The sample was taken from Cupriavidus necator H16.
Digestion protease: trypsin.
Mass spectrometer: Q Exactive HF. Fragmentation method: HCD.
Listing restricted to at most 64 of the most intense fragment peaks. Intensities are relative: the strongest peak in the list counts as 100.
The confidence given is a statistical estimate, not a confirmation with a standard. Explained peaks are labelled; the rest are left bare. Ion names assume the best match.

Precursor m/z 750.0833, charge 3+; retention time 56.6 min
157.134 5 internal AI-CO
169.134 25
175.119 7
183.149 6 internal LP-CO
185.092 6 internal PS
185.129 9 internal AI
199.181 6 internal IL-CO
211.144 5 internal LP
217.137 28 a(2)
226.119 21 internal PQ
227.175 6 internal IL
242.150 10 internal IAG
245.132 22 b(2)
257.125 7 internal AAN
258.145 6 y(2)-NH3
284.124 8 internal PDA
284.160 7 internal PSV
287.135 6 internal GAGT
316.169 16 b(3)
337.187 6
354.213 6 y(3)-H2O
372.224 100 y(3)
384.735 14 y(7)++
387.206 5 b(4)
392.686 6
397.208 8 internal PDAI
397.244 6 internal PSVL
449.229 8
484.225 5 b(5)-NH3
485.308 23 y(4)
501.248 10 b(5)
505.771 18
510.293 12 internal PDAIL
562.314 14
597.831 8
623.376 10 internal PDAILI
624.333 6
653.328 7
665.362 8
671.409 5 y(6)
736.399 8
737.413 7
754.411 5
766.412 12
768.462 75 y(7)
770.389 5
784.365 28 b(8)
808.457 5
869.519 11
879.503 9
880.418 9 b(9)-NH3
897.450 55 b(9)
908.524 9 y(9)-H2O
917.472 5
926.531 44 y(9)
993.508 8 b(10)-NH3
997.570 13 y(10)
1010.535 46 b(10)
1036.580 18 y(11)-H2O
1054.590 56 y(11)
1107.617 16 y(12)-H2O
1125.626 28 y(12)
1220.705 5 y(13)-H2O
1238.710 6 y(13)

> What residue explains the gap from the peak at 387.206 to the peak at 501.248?
A gap of 114.042 fits asparagine (N), residue mass 114.043.

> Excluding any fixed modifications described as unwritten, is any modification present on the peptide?
None.

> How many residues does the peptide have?
Peptide length = 23 residues.

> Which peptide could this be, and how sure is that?
LMAANPDAILIAGAGTPSVLPQK (99%)

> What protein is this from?
ABC transporter substrate-binding protein (H16_A3003, Q0K7E2), residues 209 to 231.

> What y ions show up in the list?
y3, y4, y6, y7, y9, y10, y11, y12 and y13.

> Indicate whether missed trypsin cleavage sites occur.
No site was missed.